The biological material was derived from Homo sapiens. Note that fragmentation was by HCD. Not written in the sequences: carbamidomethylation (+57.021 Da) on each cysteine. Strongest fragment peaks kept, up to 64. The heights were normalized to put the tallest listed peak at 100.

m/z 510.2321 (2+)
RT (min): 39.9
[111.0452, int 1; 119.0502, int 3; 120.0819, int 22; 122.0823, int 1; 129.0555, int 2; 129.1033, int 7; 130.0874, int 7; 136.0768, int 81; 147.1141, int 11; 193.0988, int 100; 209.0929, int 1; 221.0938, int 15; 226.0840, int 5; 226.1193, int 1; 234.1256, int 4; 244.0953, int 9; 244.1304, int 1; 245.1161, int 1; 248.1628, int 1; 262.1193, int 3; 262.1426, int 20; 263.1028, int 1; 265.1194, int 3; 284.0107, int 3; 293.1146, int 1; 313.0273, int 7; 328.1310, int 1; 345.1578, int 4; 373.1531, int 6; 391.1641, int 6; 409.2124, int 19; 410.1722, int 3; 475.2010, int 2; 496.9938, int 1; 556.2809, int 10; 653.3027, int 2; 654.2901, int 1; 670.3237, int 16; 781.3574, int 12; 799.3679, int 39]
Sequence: GYENFFDK (0.99)
Modifications: none
Error: +9.8 ppm
Bond coverage: 6 of 7
Protein: Cytosolic 5'-nucleotidase 3A (NT5C3A, Q9H0P0)
Residues: 184-191
Organism: Homo sapiens
Observed mass: 1018.450 Da
Residues the ladder does not order: G1-Y2
Peaks accounted for: 120.08 [F immonium], 129.10 [y1-H2O], 130.09 [y1-NH3], 136.08 [Y immonium], 147.11 [y1], 193.10 [a2], 221.09 [b2], 226.08 [int EN-H2O], 234.13 [int NF-CO], 244.10 [int EN], 244.13 [y2-H2O], 245.12 [y2-NH3], 262.12 [int NF], 262.14 [y2], 263.10 [int FD], 265.12 [int YE-CO], 293.11 [int YE], 373.15 [int ENF-H2O], 391.16 [int ENF], 409.21 [y3], 410.17 [int FFD], 556.28 [y4], 653.30 [y5-NH3], 670.32 [y5], 781.36 [y6-H2O], 799.37 [y6]